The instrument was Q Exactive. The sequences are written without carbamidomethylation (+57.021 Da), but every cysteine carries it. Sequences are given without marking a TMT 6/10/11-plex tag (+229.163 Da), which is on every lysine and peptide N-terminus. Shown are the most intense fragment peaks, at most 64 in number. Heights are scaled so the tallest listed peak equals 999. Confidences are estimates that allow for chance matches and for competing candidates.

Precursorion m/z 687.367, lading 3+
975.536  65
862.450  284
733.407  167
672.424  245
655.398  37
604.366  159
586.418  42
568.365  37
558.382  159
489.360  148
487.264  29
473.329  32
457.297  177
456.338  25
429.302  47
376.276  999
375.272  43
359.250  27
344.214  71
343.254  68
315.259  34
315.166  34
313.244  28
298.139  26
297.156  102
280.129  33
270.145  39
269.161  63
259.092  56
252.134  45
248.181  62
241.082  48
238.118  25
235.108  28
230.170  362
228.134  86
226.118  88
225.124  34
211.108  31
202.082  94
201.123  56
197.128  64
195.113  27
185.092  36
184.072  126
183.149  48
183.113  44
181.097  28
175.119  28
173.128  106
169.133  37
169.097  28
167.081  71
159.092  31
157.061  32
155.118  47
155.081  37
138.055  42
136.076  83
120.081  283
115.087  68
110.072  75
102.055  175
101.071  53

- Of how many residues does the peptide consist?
  The peptide is 13 residues long.

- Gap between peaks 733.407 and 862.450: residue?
  For a gap of 129.043, the match is glutamate (E), with residue mass 129.043.

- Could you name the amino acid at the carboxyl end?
  Residue: lysine (K).

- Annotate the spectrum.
  376.276 [y1 +K], 489.360 [y2 +L], 604.366 [y3 +D], 733.407 [y4 +E], 862.450 [y5 +E], 344.214 [b1 +N], 359.250 [y1-NH3], 102.055 [immonium E], 110.072 [immonium H], 230.170 [cleaved tag]

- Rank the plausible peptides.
  NNPVHLIT[Phospho]EEDLK, 0.98